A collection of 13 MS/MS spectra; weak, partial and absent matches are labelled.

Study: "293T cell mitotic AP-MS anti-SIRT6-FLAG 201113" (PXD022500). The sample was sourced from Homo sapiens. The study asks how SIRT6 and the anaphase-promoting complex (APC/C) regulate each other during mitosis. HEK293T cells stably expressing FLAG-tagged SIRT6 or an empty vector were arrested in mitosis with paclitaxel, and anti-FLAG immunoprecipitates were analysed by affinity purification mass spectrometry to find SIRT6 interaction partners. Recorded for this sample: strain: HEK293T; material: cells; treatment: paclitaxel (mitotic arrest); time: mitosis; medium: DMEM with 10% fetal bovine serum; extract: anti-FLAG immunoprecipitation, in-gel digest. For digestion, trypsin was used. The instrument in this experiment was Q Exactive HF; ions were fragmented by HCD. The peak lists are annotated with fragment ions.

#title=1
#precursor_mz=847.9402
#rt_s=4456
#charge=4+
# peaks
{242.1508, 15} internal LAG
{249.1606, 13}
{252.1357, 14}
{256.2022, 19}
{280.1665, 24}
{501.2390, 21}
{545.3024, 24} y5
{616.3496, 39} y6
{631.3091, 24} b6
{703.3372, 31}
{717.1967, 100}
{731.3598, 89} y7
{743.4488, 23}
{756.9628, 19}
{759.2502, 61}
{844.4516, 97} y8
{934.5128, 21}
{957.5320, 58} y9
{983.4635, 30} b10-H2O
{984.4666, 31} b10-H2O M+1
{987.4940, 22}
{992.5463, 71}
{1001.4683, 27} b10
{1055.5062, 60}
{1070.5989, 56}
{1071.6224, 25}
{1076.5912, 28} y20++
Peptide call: YGPEALAGNQAYPSLLEAQEDVLLLDAQAQAK with an M+2 precursor - high
Observed mass: 3387.732 Da (M+2 peak)

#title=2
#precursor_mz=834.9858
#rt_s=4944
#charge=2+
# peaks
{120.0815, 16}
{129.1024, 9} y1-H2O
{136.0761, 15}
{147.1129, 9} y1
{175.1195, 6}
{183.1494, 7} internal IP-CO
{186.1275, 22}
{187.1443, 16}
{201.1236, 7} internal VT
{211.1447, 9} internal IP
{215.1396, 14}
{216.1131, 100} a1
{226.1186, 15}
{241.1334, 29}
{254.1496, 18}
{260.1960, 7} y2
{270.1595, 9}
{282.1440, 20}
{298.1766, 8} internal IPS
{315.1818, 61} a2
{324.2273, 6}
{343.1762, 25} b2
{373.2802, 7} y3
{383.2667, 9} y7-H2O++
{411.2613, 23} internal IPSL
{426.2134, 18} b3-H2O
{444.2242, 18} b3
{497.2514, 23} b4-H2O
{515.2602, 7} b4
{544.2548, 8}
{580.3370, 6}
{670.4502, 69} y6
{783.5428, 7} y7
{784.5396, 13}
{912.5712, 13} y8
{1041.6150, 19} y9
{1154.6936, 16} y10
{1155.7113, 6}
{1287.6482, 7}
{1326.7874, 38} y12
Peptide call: [+57.0215]-WVTALEEIPSLIIK - moderate
Observed mass: 1667.957 Da

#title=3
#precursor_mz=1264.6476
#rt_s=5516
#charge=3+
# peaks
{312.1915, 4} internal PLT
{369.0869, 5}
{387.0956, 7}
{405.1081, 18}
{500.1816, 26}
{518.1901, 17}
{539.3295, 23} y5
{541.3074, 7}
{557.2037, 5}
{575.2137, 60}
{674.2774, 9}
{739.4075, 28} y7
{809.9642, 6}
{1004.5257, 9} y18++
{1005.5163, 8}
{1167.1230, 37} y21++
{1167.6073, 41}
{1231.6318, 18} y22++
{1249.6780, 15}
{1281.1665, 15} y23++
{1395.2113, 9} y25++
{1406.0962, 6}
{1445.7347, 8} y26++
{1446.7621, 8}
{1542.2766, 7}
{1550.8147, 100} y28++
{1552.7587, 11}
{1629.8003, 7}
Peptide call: C[+57.0215]SSSLGVPLTEVVEPLDFEDVLLSRPPDAEPGPLR with an M+1 precursor - high
Observed mass: 3790.921 Da (M+1 peak)

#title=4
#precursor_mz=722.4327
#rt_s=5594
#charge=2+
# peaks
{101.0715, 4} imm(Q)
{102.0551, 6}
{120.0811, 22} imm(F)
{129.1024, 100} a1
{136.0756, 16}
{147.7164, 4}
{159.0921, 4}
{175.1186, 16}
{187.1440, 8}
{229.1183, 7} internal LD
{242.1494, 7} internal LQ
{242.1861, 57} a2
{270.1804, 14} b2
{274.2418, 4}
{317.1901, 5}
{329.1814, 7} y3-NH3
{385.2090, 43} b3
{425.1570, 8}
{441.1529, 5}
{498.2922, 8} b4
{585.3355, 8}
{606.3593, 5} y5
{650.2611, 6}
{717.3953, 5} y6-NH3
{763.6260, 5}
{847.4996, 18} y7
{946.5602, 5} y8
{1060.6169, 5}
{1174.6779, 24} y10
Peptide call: [+57.0215]-VLDLVLQLFQAK - very low
Observed mass: 1442.851 Da

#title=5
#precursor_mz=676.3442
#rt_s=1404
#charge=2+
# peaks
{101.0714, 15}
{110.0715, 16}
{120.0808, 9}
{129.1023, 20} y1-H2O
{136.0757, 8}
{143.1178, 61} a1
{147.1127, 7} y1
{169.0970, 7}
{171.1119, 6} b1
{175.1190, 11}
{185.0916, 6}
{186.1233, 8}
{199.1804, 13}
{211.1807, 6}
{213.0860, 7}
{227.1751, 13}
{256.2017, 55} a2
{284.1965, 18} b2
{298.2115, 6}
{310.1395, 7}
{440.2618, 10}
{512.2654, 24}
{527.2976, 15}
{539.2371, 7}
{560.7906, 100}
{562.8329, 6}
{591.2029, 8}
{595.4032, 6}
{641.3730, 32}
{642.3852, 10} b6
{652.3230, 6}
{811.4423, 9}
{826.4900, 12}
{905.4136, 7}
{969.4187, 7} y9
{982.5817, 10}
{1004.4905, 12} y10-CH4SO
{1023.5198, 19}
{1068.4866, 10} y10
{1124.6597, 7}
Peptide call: [+57.0215]-LIVTSATM[+15.9949]DAEK - low
Observed mass: 1350.674 Da

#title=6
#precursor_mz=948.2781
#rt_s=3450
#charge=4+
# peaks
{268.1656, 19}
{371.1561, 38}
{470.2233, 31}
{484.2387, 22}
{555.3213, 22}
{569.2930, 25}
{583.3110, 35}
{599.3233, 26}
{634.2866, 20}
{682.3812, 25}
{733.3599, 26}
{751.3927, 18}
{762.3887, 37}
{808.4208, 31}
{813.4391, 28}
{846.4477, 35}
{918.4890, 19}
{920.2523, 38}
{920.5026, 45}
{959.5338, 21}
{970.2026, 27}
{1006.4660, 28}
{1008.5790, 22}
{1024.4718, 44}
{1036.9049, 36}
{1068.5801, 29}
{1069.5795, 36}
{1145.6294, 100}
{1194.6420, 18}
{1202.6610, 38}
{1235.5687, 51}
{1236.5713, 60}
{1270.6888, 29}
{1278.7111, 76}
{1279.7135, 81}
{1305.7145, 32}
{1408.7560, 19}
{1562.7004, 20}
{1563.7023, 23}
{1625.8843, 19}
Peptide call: unknown
Observed mass: 3789.083 Da

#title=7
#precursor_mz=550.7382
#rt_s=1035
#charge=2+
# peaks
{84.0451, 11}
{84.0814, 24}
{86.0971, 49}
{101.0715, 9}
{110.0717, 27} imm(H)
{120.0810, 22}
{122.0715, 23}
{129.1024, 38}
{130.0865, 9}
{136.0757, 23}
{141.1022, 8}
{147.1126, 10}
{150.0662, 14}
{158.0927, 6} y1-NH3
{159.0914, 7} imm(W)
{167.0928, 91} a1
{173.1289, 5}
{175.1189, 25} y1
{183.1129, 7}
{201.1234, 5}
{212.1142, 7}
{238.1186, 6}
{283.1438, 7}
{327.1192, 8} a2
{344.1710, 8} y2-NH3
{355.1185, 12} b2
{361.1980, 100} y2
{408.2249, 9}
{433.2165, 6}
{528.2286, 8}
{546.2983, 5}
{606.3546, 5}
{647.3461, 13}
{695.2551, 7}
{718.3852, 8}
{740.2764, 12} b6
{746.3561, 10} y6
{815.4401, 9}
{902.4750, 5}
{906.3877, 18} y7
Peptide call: [+57.0215]-HC[+57.0215]NGVDWR - low; H[+57.0215]C[+57.0215]NGVDWR - very low
Observed mass: 1099.462 Da

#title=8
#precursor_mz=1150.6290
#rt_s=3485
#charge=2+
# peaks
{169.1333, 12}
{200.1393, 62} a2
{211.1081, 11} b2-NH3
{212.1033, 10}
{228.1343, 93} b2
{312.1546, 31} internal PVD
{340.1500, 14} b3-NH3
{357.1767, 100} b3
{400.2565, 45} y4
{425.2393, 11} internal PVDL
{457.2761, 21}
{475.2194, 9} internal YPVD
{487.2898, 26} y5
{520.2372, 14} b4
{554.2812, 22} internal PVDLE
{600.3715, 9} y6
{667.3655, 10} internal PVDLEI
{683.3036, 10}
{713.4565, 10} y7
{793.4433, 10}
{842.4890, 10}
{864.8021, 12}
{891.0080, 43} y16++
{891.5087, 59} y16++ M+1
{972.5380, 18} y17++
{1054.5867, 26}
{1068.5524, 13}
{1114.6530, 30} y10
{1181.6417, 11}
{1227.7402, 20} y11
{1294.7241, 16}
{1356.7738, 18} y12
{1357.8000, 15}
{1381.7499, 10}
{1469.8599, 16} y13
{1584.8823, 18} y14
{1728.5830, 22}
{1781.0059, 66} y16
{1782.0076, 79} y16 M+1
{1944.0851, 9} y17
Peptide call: NIEYPVDLEISK[+57.0215]ELLSPGVK - moderate; NIEYPVDLEISKE[+57.0215]LLSPGVK - very low
Observed mass: 2299.243 Da

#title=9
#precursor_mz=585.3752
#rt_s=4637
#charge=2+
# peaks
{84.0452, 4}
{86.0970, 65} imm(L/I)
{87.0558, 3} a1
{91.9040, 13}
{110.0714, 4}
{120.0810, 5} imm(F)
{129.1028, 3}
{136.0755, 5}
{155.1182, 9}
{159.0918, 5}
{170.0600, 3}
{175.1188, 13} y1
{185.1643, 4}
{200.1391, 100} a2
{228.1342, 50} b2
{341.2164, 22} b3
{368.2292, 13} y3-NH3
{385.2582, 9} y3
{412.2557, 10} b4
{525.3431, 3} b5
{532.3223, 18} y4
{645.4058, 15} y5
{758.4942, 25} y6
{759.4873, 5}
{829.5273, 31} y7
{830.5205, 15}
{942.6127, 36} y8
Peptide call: [+57.0215]-GLLALLFPLR - moderate
Observed mass: 1168.736 Da

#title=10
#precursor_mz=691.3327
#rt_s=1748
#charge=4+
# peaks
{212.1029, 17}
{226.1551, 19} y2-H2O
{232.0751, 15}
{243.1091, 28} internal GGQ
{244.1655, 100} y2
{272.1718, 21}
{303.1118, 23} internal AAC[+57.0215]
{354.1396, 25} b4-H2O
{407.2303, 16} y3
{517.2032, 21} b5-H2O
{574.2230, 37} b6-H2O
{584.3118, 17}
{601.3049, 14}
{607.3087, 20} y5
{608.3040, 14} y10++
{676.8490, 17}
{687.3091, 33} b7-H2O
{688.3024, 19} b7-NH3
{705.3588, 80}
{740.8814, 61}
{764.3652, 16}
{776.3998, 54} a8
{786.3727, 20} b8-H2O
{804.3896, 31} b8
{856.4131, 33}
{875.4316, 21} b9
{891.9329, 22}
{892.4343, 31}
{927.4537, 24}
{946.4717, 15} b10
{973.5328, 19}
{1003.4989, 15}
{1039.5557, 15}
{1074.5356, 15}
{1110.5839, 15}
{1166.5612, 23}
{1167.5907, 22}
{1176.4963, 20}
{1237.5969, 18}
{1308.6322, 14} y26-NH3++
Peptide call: EGGQYGLVAAC[+57.0215]AAGGQGHAM[+57.0215]IVEAYPK - very low; EGGQYGLVAAC[+57.0215]AAGGQGH[+57.0215]AMIVEAYPK - very low
Observed mass: 2761.302 Da

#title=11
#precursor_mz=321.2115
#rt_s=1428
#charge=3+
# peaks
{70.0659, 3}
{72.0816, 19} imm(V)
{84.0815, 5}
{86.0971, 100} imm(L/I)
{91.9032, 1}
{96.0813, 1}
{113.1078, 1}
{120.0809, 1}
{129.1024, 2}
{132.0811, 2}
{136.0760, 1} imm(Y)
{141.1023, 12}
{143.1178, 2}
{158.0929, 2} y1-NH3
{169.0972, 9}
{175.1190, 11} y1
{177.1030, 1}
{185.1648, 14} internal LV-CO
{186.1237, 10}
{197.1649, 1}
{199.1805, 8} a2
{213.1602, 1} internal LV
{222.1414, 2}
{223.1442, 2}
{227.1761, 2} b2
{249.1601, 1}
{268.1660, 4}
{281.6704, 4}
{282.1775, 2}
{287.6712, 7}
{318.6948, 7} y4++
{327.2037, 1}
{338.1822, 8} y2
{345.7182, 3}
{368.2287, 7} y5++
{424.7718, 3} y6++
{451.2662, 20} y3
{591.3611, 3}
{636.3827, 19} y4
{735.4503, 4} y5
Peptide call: LLVK[+57.0215]LYR - high
Mass error: +0.7 ppm; Observed mass: 960.613 Da

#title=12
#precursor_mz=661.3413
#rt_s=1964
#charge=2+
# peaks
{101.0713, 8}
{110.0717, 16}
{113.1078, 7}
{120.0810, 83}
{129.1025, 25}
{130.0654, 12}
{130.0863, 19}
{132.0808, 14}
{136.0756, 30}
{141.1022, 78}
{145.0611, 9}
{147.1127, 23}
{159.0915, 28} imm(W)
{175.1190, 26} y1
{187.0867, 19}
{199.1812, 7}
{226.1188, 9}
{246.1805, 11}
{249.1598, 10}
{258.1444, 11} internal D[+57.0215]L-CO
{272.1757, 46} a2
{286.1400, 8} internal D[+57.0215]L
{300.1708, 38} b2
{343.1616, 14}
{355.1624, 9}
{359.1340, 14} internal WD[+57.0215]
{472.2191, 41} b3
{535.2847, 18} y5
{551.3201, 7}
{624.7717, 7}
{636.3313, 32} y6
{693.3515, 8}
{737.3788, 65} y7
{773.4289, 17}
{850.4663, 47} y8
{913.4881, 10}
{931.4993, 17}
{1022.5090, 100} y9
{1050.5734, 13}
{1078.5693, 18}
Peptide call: LWD[+57.0215]LTTGTTTR - high
Mass error: +0.5 ppm; Observed mass: 1320.668 Da

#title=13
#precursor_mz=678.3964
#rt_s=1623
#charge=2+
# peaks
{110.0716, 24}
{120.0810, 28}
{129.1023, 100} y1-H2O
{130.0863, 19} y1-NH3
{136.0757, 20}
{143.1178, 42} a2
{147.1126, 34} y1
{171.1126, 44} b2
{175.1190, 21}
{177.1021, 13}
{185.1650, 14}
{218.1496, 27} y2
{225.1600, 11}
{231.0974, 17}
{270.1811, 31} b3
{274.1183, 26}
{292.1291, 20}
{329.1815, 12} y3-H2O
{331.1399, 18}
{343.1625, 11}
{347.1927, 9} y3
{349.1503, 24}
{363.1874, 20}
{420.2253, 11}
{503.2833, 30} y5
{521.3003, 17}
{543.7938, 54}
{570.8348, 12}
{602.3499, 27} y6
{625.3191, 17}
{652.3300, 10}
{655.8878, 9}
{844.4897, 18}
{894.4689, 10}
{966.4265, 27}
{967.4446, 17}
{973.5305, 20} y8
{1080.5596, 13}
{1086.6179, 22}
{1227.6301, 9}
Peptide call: GIVLEK[+114.0317]VGVEAK - high
Mass error: +5.5 ppm; Observed mass: 1354.778 Da